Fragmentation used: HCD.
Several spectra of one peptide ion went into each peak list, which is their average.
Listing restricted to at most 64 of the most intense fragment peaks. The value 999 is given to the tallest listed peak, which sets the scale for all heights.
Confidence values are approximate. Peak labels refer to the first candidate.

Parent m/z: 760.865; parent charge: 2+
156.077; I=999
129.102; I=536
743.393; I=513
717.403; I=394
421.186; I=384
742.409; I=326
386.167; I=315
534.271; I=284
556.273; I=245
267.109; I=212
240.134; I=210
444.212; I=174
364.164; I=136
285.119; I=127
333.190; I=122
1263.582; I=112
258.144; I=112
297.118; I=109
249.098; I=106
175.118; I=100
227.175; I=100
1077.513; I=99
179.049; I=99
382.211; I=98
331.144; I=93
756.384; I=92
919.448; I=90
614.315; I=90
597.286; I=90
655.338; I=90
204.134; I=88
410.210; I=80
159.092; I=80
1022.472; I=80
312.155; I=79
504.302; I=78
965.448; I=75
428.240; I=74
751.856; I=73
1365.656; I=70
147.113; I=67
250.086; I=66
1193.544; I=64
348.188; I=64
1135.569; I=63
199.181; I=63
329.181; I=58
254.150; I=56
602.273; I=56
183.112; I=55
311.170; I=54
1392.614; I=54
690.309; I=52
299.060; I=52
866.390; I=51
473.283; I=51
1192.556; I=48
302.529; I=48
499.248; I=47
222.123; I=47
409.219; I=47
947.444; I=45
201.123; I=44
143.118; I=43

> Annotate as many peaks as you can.
156.077 y1 | 285.119 y2 | 386.167 y3 | 499.248 y4 | 556.273 y5 | 655.338 y6 | 756.384 y7 | 919.448 y8 | 1077.513 y10 | 1192.556 y11 | 1263.582 y12 | 1392.614 y13 | 258.144 b2 | 329.181 b3 | 444.212 b4 | 602.273 b6 | 866.390 b8 | 965.448 b9 | 1022.472 b10 | 1135.569 b11 | 1365.656 b13 | 267.109 y2-H2O | 240.134 b2-H2O | 311.170 b3-H2O | 312.155 b3-NH3 | 947.444 b9-H2O | 751.856 parent-H2O^2 | 183.112 TV-H2O internal | 201.123 TV internal | 1193.544 y11+i

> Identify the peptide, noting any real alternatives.
KEADGTYTVGITEH, near certain, 99%

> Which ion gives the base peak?
The m/z 156.077 peak is y1, meaning the last residue (H), charge 1+.

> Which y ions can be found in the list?
y1, y2, y3, y4, y5, y6, y7, y8, y10, y11, y12 and y13.

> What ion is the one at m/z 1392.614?
m/z 1392.614 is identified as y13, representing the last 13 residues (EADGTYTVGITEH), charge 1+.